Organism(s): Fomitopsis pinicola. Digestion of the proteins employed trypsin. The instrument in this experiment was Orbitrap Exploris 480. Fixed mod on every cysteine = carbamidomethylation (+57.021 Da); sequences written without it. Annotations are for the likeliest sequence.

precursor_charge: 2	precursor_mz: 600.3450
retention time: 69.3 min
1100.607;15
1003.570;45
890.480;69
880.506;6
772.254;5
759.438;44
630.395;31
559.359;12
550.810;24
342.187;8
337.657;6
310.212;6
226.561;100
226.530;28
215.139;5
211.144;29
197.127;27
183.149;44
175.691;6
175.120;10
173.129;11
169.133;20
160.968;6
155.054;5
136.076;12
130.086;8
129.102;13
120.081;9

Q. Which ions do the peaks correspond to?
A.
175.12  y1 +R
559.36  y5
630.40  y6 +A
759.44  y7 +E
890.48  y8 +M
1003.57  y9 +L
1100.61  y10 +P
550.81  y10^2
197.13  b2 +VP
310.21  b3 +L
169.13  a2
183.15  int PL-CO
211.14  int PL
215.14  int LT
342.19  int PLM

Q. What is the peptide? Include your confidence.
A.
* VPLMEAVALTR - 0.99